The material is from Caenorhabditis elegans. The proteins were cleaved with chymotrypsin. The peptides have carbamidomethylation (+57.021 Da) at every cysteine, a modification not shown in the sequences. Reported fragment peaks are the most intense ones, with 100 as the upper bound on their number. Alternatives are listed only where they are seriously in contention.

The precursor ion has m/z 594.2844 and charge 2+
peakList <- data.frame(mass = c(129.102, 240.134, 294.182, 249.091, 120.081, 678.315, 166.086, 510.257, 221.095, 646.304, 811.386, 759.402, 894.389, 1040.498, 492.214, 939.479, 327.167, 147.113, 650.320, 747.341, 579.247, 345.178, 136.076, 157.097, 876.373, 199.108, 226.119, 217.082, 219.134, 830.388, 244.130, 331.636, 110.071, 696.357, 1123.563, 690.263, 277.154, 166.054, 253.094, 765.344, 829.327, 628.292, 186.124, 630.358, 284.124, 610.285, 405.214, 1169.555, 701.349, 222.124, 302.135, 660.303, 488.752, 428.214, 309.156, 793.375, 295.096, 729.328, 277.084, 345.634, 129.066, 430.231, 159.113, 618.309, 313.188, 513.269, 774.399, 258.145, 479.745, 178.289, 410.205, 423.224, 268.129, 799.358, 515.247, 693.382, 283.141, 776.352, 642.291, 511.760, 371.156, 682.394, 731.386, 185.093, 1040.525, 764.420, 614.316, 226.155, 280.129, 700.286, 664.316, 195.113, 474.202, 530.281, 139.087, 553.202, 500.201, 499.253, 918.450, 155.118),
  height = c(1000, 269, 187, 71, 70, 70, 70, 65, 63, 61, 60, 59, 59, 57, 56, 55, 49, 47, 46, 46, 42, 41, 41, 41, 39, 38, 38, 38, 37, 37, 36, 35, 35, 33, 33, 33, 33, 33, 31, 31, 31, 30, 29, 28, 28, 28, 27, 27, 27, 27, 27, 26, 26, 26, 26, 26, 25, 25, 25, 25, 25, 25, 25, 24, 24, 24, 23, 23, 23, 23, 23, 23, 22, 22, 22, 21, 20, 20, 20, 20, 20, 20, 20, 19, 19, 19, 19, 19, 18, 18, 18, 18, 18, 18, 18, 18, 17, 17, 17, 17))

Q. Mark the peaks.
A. y1 +F at 166.09, y2 +K at 294.18, y3 +E at 423.22, y4 +S at 510.26, y6 +SV at 696.36, y7 +D at 811.39, y8 +K at 939.48, y9 +T at 1040.53, b2 +M[+15.9949]T at 249.09, b4 +KD at 492.21, b5 +S at 579.25, b6 +V at 678.32, b7 +S at 765.34, b8 +E at 894.39, y2-NH3 at 277.15, y3-H2O at 405.21, y7-H2O at 793.38, y9-H2O^2 at 511.76, b2-CH4SO at 185.09, b3-CH4SO at 313.19, b4-CH4SO at 428.21, b4-H2O at 474.20, b5-CH4SO at 515.25, b6-CH4SO at 614.32, b6-H2O at 660.30, b7-CH4SO at 701.35, b7-H2O at 747.34, b8-CH4SO at 830.39, b8-H2O at 876.37, a2 at 221.10, a6 at 650.32, internal DSV-H2O at 284.12, internal DSV at 302.14, internal TKD-H2O at 327.17, internal TKD at 345.18, internal KDSV at 430.23, imm F at 120.08

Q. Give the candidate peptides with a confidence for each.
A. M[+15.9949]TKDSVSEKF [almost certain]

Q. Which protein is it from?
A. Nucleolar protein dao-5 (dao-5, Q9XVS4), residues 903 to 912.

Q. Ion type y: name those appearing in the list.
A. y1, y2, y3, y4, y6, y7, y8 and y9.

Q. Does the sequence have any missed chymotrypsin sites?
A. There are none.